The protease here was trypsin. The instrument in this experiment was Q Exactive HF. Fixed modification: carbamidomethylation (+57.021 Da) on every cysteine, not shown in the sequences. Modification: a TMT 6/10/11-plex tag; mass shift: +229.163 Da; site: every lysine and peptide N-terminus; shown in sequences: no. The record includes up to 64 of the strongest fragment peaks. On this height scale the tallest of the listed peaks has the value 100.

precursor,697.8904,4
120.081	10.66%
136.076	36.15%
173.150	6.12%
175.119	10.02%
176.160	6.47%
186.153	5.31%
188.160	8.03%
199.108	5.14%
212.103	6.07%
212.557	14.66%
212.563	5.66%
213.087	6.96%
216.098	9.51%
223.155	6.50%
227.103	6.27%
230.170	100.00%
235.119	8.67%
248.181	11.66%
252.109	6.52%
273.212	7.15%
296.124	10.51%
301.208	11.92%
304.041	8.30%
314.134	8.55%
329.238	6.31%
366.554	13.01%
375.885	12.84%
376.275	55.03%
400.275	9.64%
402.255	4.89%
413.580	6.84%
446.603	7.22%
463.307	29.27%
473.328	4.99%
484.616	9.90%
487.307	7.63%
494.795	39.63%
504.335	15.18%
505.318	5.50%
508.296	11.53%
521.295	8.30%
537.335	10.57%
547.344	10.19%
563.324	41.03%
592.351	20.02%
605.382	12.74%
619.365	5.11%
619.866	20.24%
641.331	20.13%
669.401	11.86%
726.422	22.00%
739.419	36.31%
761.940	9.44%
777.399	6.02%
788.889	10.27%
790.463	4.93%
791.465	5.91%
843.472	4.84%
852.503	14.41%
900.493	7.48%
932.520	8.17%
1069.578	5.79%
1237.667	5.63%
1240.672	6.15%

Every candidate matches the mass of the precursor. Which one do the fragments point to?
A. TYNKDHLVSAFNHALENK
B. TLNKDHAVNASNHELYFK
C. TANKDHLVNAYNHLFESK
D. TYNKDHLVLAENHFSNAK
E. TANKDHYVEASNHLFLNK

Answer: C
The b and y ions that match come to 2 for A, 9 for B, 19 for C, 2 for D and 5 for E.

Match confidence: 0.99
Assignments: intact tag (230.170); y1 (376.275); b6(2+) (563.324); b5(2+) (494.795); y4 (739.419); imm(Y) (136.076); y2 (463.307); b9(2+) (726.422); b7(2+) (619.866); y3 (592.351); y5 (852.503); b6(3+) (375.885); b8(2+) (669.401); b10(3+) (508.296); imm(F) (120.081); b9(3+) (484.616); b10(2+) (761.940); b12(2+) (900.493); b8(3+) (446.603); b7(3+) (413.580); int. NH (252.109); y2-H2O(2+) (223.155); b2 (402.255); b11(2+) (843.472)
Probable second peptide in the scan: VAHFTFHPDPESLQYGQTQK (4+, m/z 697.87): b2 (400.275); y2 (504.335); b3 (537.335); y3 (605.382); y5 (790.463); b6 (932.520); b7 (1069.578)